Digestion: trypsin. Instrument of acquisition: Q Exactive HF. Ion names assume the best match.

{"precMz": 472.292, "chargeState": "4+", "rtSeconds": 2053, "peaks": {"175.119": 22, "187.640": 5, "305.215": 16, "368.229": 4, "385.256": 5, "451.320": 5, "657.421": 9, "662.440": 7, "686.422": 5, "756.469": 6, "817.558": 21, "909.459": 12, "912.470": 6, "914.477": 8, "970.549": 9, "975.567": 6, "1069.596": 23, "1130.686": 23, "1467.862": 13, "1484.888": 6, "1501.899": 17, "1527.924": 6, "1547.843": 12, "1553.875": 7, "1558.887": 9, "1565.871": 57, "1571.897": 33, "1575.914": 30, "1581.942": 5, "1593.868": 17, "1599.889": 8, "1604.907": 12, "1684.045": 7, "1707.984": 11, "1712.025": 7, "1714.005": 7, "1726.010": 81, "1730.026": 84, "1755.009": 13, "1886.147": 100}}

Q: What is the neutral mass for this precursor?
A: M = (m/z − 1.00728) × 4 = 1885.139 Da.

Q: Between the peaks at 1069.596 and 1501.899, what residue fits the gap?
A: Taking the difference yields 432.303, in agreement with lysine (K) with a TMTpro tag, residue mass 432.302.

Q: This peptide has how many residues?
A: Number of residues: 11.

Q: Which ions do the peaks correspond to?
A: 175.119 -> y1 +R; 385.256 -> y3 +PL; 817.558 -> y4 +K[+304.2071]; 1130.686 -> y7 +PTD; 1484.888 -> y10 +PTR; 756.469 -> b4; 1069.596 -> b7 +PTD; 1501.899 -> b8 +K[+304.2071]; 1712.025 -> b10 +PL; 368.229 -> y3-17; 1467.862 -> y10-17; 1684.045 -> a10; 1886.147 -> parent; 305.215 -> whole tag

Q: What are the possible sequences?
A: [+304.2071]-PPTRPTDK[+304.2071]PLR
Conf.: very strong, 99%
Other contenders: none close

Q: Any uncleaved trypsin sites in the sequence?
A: No site was missed.

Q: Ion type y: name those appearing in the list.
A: y1, y3, y4, y7 and y10.

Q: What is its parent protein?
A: Elongation factor 1-alpha 1 (Eef1a1, P62630), residues 237 to 247 (not unique: other genes encoding it, 4).